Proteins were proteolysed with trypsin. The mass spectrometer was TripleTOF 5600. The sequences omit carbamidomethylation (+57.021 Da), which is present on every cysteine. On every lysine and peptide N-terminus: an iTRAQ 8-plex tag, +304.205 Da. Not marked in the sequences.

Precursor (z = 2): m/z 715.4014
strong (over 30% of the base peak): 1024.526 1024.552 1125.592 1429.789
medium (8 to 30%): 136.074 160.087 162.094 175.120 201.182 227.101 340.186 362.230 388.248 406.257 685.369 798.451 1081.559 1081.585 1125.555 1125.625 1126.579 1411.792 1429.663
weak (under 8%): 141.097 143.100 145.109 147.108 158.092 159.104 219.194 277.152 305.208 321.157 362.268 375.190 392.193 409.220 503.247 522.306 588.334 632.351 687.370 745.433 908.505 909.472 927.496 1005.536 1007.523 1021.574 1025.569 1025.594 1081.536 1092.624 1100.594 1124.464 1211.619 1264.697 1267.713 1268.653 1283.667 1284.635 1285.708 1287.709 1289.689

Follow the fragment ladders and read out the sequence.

The neutral mass is 1428.788 Da for the 2+ precursor at m/z 715.4014.

Series: y; read from: C-terminus; start: water plus a proton (19.018):
y1 175.120: +156.102 = R
y3 409.220: +234.100 = a gap that may be A + Y, or F + S, or H + P (this step gives no order)
y4 522.306: +113.086 = L/I
y5 685.369: +163.063 = Y
y6 798.451: +113.082 = L/I
y7 927.496: +129.045 = E
y8 1024.552: +97.056 = P
Subtract the last y ion from the whole peptide (MH+): 405.24 = T with the terminal +304.21

Take a proton (1.007) as the start and read the b series from the N-terminus:
b1 406.257: +405.250 = T with the terminal +304.21
b3 632.351: +226.094 = a gap that may be E + P (this step gives no order)
b4 745.433: +113.082 = L/I
b5 908.505: +163.072 = Y
b6 1021.574: +113.069 = L/I
b7 1092.624: +71.050 = A
End of the b ladder to MH+ - H2O: 319.16 = a gap that may be R + Y (this step gives no order)

Across the two ladders, b 1092.624 to the complement of y 175.120: 163.06 = Y

The peptide in the match is TPEIYLAYR, at 1428.792 Da by calculation. Note that the steps do not separate L from I.

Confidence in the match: 99%
Explained peaks: 175.120: y1, 409.220: y3, 522.306: y4, 685.369: y5, 798.451: y6, 927.496: y7, 1024.552: y8, 406.257: b1, 632.351: b3, 745.433: b4, 908.505: b5, 1021.574: b6, 1092.624: b7, 158.092: y1-NH3, 321.157: y2-NH3, 392.193: y3-NH3, 909.472: y7-H2O, 1007.523: y8-NH3, 340.186: internal-PEI, 503.247: internal-PEIY, 687.370: internal-PEIYLA, 136.074: imm Y